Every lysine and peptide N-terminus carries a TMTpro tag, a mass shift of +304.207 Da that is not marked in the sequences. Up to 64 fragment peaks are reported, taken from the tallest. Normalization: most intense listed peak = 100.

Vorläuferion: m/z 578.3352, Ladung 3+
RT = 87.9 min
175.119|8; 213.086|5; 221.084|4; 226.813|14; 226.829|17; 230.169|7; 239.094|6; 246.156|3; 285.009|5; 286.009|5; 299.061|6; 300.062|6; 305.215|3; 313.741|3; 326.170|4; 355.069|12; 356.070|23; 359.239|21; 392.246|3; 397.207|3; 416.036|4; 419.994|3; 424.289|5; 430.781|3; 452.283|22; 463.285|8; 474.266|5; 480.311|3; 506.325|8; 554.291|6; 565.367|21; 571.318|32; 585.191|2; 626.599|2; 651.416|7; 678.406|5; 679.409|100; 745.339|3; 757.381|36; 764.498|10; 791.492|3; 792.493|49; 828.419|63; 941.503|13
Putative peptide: FLNLIAGEPDIAR
Est. probability: 99%
Next best: none
Mods: only the fixed ones | Molecular formula: C73[13C]7H130N18[15N]2O22 | Precursor mass error: -0.4 ppm | Backbone bonds with an ion: 11 of 12 | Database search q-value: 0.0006 | Precursor neutral mass: 1731.984 Da | Order not fixed by the main ion series: G7-E8
Annotation:
175.119  y1
213.086  internal PD
246.156  y2
305.215  whole tag
326.170  internal PDI
359.239  y3
397.207  internal PDIA
424.289  a1
452.283  b1
474.266  y4
554.291  y5-NH3
565.367  b2
571.318  y5
651.416  a3
679.409  b3
757.381  y7
764.498  a4
792.493  b4
828.419  y8
941.503  y9

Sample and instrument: Cleavage enzyme: trypsin. Measured on Orbitrap Fusion Lumos.